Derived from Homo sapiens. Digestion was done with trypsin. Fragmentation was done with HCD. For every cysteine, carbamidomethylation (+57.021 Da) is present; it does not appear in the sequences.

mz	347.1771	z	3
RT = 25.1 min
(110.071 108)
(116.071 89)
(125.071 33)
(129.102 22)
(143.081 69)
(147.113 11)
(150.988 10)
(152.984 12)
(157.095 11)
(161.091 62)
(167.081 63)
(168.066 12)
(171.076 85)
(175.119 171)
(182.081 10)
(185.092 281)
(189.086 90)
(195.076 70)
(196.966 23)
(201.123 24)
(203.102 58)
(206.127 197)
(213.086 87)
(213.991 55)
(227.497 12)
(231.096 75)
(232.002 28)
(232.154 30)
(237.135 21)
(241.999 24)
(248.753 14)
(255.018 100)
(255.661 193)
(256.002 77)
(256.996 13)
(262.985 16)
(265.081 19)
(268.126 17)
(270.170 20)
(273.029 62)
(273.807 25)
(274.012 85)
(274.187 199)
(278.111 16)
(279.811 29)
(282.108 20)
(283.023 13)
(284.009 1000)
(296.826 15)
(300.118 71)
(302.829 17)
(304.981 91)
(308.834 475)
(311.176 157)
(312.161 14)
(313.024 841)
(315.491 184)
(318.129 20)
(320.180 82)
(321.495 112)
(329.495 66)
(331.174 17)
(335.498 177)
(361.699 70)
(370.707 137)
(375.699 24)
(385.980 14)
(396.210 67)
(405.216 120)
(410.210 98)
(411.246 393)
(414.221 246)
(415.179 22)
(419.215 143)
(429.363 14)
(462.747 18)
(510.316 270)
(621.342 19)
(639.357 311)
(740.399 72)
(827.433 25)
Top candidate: DPSTEVHVR (99%)
Modified residues: none
Elemental formula: C43H70N14O16
Calculated monoisotopic mass: 1038.5094 Da
Error: +0.0 ppm
Share of listed intensity explained: 52%
Cleavages seen: 8 of 8
Protein match: Taste receptor type 2 member 8 (TAS2R8, Q9NYW2)
Location: 224-232
Taxon: Homo sapiens
Fragment matches: 110.071 (H immonium), 161.091 (ST-CO internal), 171.076 (ST-H2O internal), 175.119 (y1), 185.092 (a2), 189.086 (ST internal), 195.076 (b2-H2O), 203.102 (TE-CO internal), 206.127 (y3^2), 213.086 (b2), 231.096 (TE internal), 237.135 (VH internal), 255.661 (y4^2), 274.187 (y2), 282.108 (b3-H2O), 300.118 (b3), 308.834 (y8^3), 311.176 (y5-H2O^2), 318.129 (STE internal), 320.180 (y5^2), 361.699 (y6-H2O^2), 370.707 (y6^2), 405.216 (y7-H2O^2), 411.246 (y3), 414.221 (y7^2), 415.179 (PSTE internal), 462.747 (y8^2), 510.316 (y4), 621.342 (y5-H2O), 639.357 (y5), 740.399 (y6), 827.433 (y7)